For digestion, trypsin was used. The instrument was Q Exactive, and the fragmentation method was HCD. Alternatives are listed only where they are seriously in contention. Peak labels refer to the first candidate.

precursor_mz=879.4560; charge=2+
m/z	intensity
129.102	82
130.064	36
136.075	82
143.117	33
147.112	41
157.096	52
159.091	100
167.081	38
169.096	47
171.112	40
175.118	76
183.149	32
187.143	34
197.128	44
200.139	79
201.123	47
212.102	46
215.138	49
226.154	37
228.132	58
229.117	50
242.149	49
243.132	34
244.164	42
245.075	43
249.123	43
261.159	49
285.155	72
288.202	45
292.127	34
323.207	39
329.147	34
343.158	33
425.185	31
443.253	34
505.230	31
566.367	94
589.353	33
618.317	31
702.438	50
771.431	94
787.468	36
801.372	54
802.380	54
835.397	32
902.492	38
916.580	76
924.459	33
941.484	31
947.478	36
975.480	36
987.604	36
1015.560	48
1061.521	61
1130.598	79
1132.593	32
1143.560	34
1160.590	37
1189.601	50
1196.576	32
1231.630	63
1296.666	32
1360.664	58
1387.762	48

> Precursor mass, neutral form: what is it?
Applying (m/z − 1.00728) × 2 yields 1756.897 Da.

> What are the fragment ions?
a1 at 129.102 | b1 at 157.096 | y1 at 175.118 | b2 at 285.155 | y4 at 505.230 | y5 at 618.317 | y8 at 947.478 | y9 at 1061.521 | y10-NH3 at 1143.560 | y10 at 1160.590 | y11 at 1231.630 | y12 at 1360.664

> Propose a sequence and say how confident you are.
1. [Carbamyl]-LQLEAVNITDLSENR, high, 85%
2. other, very low, 15%

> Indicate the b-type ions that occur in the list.
b1 and b2.

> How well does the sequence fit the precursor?
The m/z calculates to 879.4550, so the error is +1.1 ppm.